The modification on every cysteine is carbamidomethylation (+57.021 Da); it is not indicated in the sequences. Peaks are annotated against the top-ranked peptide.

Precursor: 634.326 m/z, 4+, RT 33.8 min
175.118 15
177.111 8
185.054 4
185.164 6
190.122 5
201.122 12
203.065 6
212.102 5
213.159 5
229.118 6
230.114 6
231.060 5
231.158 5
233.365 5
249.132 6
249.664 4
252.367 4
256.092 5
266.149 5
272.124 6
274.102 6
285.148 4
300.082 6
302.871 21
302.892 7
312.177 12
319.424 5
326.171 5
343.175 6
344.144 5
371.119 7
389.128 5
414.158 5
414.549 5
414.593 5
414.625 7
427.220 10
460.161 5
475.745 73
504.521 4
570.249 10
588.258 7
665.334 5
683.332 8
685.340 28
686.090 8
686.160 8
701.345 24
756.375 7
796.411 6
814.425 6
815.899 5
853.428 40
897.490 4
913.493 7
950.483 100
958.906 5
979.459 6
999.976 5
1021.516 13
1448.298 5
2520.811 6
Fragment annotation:
y1 +R	175.12
y2 +H	312.18
y5 +PFE	685.34
y5^2	343.18
y5^3	229.12
y6 +A	756.38
y7 +P	853.43
y7^2	427.22
y7^3	285.15
y8 +P	950.48
y8^2	475.75
y9 +A	1021.52
b2 +LS	201.12
b8	701.35
b9 +I	814.43
b10 +V	913.49
b8-18	683.33
b9-18	796.41
int. DS-18	185.05
int. IV-28	185.16
int. DS	203.07
int. SAA-18	212.10
int. IV	213.16
int. SAA	230.11
int. DD	231.06
int. DSA-18	256.09
int. APP	266.15
int. AAE	272.12
int. DSA	274.10
int. LDD	344.14
int. DDSA	389.13
Suggested sequence: LSSAAEAAIVVLDDSAAPPAPFEHR
Reliability: probable, 90%
Alternative assignments: -
Chemical formula: C112H176N30O37 | Calculated mass: 2533.2813 Da | Matched intensity: 70% | Cleavages seen: 11 of 24 | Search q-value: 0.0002 | Protein's organism: Mus musculus | Neutral mass: 2533.275 Da | Stretches of unproven order: L1-S2, S3-A8, V11-A16, P21-E23

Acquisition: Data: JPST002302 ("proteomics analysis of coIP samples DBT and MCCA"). organism=Mus musculus. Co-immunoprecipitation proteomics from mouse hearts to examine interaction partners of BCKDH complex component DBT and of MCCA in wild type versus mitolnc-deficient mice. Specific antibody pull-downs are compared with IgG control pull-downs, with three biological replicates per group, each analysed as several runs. Sample conditions: genotype: wild type; treatment: anti-MCCA antibody pull-down. The proteins had been digested by trypsin. Fragmentation by HCD; spectra measured on Q Exactive.